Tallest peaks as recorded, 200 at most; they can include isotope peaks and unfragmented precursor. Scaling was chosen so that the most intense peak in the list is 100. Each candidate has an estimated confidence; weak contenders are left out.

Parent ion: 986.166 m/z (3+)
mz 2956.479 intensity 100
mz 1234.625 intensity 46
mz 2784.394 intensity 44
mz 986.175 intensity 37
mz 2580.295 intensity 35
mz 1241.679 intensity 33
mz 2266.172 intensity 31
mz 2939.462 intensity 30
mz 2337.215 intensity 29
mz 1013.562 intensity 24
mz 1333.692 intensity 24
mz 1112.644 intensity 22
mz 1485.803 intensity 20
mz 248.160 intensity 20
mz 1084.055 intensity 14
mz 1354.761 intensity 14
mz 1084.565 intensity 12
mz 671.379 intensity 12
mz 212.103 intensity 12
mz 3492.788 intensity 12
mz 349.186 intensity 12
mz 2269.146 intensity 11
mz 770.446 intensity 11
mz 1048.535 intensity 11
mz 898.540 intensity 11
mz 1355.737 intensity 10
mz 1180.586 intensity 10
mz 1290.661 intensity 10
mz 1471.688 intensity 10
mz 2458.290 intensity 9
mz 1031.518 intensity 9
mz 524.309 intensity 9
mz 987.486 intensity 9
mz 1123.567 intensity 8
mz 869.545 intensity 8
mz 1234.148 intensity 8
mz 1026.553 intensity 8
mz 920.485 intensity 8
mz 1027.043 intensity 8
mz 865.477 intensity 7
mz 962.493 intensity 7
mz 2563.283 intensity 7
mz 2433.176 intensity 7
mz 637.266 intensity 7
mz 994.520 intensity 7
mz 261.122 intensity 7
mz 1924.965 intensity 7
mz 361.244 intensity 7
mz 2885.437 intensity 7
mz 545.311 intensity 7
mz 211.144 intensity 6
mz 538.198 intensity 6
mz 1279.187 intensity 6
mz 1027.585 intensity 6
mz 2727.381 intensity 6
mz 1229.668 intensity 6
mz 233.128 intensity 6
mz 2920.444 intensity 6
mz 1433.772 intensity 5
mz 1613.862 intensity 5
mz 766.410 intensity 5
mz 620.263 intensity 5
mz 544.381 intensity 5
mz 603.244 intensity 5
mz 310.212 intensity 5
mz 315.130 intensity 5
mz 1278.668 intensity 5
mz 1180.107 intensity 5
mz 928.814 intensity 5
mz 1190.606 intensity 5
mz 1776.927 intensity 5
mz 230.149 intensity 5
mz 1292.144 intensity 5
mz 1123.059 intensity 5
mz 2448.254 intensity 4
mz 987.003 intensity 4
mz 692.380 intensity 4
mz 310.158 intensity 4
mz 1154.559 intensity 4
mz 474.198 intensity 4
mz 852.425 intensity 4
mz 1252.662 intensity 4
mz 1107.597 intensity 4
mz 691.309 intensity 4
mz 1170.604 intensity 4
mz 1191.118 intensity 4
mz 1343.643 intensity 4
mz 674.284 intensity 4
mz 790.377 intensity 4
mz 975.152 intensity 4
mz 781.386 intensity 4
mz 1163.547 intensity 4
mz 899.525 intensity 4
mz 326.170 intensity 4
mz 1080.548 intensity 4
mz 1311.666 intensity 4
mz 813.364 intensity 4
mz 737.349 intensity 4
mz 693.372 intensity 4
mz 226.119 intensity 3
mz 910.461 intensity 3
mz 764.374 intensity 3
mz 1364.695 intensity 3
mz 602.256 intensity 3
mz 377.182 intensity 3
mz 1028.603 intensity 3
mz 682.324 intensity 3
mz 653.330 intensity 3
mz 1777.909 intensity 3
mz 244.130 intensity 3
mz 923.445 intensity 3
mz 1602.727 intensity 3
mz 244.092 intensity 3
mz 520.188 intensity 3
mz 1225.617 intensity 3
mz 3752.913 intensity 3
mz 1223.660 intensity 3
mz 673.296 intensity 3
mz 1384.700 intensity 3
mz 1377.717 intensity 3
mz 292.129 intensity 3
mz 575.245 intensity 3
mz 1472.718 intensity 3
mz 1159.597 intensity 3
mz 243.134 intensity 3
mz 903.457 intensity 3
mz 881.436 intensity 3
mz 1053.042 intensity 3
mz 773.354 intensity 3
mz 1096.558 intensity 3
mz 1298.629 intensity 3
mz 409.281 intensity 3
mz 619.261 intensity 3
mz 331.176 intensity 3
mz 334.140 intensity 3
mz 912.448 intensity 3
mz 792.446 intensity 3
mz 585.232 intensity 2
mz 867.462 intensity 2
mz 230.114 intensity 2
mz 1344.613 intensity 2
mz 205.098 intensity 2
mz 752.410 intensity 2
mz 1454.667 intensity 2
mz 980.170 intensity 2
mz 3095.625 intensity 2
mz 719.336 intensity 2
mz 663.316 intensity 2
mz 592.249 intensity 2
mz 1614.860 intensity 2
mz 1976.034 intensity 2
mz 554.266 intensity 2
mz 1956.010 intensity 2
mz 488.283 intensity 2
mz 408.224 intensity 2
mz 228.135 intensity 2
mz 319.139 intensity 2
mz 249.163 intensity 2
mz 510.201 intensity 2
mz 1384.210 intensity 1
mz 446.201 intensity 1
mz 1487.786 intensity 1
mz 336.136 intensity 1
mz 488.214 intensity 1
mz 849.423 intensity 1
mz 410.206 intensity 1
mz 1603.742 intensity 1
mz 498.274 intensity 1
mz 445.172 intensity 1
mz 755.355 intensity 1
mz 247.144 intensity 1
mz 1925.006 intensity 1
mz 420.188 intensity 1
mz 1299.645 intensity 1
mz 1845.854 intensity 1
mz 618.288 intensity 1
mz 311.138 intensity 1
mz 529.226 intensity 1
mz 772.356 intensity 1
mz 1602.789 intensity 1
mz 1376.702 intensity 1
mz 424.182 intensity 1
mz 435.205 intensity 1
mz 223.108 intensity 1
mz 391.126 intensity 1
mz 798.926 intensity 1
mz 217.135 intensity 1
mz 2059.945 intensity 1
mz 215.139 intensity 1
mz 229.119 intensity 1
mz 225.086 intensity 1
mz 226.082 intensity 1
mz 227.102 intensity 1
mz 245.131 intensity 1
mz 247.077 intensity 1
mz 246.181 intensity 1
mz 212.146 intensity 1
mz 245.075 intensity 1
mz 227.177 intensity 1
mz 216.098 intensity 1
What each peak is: 248.160 (y2+); 361.244 (y3+); 524.309 (y4+); 671.379 (y5+); 770.446 (y6+); 898.540 (y7+); 1013.562 (y8+); 1112.644 (y9+); 1241.679 (y10+); 1354.761 (y11+); 1485.803 (y12+); 1613.862 (y13+); 1776.927 (y14+); 962.493 (y15++); 1026.553 (y16++); 1084.055 (y17++); 2266.172 (y18+); 2337.215 (y19+); 2580.295 (y21+); 1290.661 (y21++); 2727.381 (y22+); 2784.394 (y23+); 2885.437 (y24+); 230.114 (b3+); 377.182 (b4+); 620.263 (b6+); 691.309 (b7+); 790.377 (b8+); 1343.643 (b12+); 1471.688 (b13+); 1602.727 (b14+); 2433.176 (b21+); 1298.629 (b22++); 230.149 (y2-H2O+); 498.274 (y8-H2O++); 1223.660 (y10-H2O+); 798.926 (y13-NH3++); 2448.254 (y20-H2O+); 2563.283 (y21-NH3+); 1384.210 (y23-NH3++); 212.103 (b3-H2O+); 474.198 (b5-NH3+); 602.256 (b6-H2O+); 603.244 (b6-NH3+); 673.296 (b7-H2O+); 674.284 (b7-NH3+); 772.356 (b8-H2O+); 773.354 (b8-NH3+); 1163.547 (b11-NH3+); 663.316 (b12-H2O++); 1454.667 (b13-NH3+); 349.186 (a4+); 980.170 (precursor-H2O+++); 2956.479 (precursor+); 205.098 (internal GF); 215.139 (internal IT); 216.098 (internal NE-CO); 217.135 (internal ML-CO); 226.082 (internal NE-H2O); 229.119 (internal EV); 243.134 (internal LE); 244.092 (internal NE); 244.130 (internal DK); 245.131 (internal ML); 247.144 (internal VF); 292.129 (internal YQ); 311.138 (internal FY); 315.130 (internal NEA); 319.139 (internal GFN); 410.206 (internal VFY); 420.188 (internal TGFN); 249.163 (y2+ M+1); 1084.565 (y17++ M+1); 1384.700 (y23-NH3++ M+1); 1603.742 (b14+ M+1); 1614.860 (y13+ M+1)
Best candidate: ATGFNEAVDKFYQMLEVDKVFYITK (0.99)
Mods: none
Molecular formula: C138H206N30O40S
Calculated mass: 2955.4728 Da
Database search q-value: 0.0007
Observed mass: 2955.476 Da

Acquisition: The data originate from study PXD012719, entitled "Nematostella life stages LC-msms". The sample derives from Nematostella vectensis. Digestion was done with trypsin. Note that the instrument was Q Exactive. Fragments with a clear isotope pattern were recalculated as singly charged ions.